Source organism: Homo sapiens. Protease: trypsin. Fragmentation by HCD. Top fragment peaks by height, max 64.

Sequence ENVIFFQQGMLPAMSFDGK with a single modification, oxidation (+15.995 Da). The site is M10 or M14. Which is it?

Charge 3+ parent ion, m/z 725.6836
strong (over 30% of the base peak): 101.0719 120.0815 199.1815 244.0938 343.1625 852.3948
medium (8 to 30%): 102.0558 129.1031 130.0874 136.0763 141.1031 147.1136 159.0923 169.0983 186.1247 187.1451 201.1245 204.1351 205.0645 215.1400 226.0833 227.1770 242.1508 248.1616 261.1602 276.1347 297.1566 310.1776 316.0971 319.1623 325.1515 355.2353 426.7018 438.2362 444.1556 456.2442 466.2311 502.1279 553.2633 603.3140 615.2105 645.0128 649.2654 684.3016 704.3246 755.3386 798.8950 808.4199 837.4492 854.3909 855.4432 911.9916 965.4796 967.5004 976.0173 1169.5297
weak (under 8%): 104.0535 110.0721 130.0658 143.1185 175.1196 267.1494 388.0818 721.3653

ion(s): y8^2 at 426.7018, y7 at 755.3386 and y8 at 852.3948 | fits: M10 | does not fit: M14. The peptide is ENVIFFQQGM[Oxidation]LPAMSFDGK, with the modification on M10.

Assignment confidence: very high
Marked peaks: {"101.0719": "imm. Q", "102.0558": "a1", "104.0535": "imm. M", "120.0815": "imm. F", "129.1031": "y1-H2O", "130.0874": "y1-NH3", "141.1031": "int. PA-CO", "147.1136": "y1", "169.0983": "int. PA", "186.1247": "y2-H2O", "204.1351": "y2", "205.0645": "int. GM[Oxidation]", "226.0833": "b2-H2O", "244.0938": "b2", "261.1602": "int. IF", "276.1347": "int. FQ", "319.1623": "y3", "325.1515": "b3-H2O", "343.1625": "b3", "426.7018": "y8^2", "438.2362": "b4-H2O", "456.2442": "b4", "466.2311": "y4", "553.2633": "y5", "603.3140": "b5", "649.2654": "int. PAMSFD", "684.3016": "y6", "704.3246": "y13-H2O^2", "755.3386": "y7", "852.3948": "y8", "965.4796": "y9", "1169.5297": "y11"}